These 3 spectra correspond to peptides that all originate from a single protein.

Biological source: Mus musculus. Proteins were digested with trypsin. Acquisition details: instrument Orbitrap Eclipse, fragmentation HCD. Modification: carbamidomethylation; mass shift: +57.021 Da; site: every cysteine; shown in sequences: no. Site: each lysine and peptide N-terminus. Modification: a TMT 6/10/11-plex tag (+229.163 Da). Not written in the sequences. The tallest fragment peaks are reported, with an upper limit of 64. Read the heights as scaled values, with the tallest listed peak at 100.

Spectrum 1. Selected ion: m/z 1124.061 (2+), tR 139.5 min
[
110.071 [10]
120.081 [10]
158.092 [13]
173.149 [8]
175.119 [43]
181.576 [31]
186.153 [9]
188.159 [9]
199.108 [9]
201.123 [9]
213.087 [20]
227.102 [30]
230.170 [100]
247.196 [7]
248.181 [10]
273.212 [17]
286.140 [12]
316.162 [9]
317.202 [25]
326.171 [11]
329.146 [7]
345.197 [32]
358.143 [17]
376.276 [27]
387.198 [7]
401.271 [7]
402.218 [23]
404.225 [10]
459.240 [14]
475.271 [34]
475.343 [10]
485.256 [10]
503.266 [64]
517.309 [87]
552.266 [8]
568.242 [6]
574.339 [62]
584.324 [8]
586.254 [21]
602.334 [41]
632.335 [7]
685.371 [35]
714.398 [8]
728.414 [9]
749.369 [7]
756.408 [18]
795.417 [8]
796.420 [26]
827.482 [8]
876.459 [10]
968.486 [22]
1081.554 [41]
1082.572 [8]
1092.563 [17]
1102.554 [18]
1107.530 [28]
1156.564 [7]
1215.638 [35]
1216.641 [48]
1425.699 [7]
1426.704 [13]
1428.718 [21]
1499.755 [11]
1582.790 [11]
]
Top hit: N(deam)GTVM(ox)APDLPEMLDLAGTR 98%
Peak labels: 175.119 (y1), 404.225 (y4), 517.309 (y5), 632.335 (y6), 876.459 (y8), 1102.554 (y10), 1215.638 (y11), 345.197 (b1), 402.218 (b2), 503.266 (b3), 602.334 (b4), 749.369 (b5), 158.092 (y1-17), 316.162 (y3-17), 387.198 (y4-17), 485.256 (b3-18), 584.324 (b4-18), 685.371 (b5-64), 756.408 (b6-64), 968.486 (b8-64), 317.202 (a1), 475.271 (a3), 574.339 (a4), 326.171 (internal-PDL), 358.143 (internal-PEM), 552.266 (internal-PDLPE), 586.254 (internal-PEMLD), 230.170 (intact tag), 1216.641 (y11 M+1)

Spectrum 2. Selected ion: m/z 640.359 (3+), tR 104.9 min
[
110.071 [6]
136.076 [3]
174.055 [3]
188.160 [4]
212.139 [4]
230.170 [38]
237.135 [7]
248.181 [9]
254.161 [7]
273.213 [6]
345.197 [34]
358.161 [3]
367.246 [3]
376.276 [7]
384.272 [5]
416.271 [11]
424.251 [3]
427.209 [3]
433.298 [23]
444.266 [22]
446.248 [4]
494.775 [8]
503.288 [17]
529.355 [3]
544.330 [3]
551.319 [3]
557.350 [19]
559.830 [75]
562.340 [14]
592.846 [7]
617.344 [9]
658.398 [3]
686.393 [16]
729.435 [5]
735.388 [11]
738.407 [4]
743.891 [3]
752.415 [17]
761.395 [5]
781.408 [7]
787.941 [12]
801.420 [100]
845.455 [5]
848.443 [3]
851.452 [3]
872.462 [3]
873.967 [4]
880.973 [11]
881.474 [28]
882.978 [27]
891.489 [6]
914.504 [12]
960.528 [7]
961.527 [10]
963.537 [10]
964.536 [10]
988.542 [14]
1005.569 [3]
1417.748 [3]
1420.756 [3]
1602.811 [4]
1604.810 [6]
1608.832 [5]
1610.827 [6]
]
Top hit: DVLEDIPRW(kyn)EGK 90%
Peak labels: 376.276 (y1), 433.298 (y2), 562.340 (y3), 752.415 (y4), 1005.569 (y6), 503.288 (y6^2+), 559.830 (y7^2+), 617.344 (y8^2+), 738.407 (y10^2+), 787.941 (y11^2+), 345.197 (b1), 444.266 (b2), 557.350 (b3), 686.393 (b4), 801.420 (b5), 914.504 (b6), 743.891 (b10^2+), 544.330 (y3-18), 735.388 (y4-17), 891.489 (y5-17), 446.248 (y5-17^2+), 988.542 (y6-17), 494.775 (y6-17^2+), 551.319 (y7-17^2+), 416.271 (a2), 529.355 (a3), 658.398 (a4), 254.161 (internal-PR), 358.161 (internal-LED), 367.246 (internal-IPR), 230.170 (intact tag)

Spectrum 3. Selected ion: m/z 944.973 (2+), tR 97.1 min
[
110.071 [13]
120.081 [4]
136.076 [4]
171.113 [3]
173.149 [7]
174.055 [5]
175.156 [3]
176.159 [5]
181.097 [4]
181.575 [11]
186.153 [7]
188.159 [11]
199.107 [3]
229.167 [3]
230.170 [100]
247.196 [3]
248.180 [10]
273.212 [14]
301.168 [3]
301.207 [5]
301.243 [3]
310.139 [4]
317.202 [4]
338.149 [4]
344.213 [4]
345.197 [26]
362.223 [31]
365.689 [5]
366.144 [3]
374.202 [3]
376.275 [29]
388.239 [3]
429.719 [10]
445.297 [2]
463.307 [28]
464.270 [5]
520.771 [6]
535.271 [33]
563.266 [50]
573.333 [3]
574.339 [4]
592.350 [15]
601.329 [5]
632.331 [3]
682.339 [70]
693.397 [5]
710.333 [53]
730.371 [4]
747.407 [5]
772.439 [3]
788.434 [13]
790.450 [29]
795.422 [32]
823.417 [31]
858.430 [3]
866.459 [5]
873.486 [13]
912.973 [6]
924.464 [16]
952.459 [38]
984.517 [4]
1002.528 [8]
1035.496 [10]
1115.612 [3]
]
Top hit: DW(diox)FIEM(ox)PTESK 90%
Peak labels: 376.275 (y1), 463.307 (y2), 592.350 (y3), 693.397 (y4), 790.450 (y5), 345.197 (b1), 563.266 (b2), 710.333 (b3), 823.417 (b4), 952.459 (b5), 445.297 (y2-18), 574.339 (y3-18), 772.439 (y5-18), 873.486 (y6-64), 1002.528 (y7-64), 1115.612 (y8-64), 1035.496 (b6-64), 317.202 (a1), 535.271 (a2), 682.339 (a3), 795.422 (a4), 924.464 (a5), 912.973 (precursor-64^2+), 171.113 (internal-PT-28), 181.097 (internal-PT-18), 199.107 (internal-PT), 338.149 (internal-W(diox)F-28), 366.144 (internal-W(diox)F), 120.081 (F immonium), 230.170 (intact tag)

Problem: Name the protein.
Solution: Microtubule-associated protein 2 (Map2, P20357).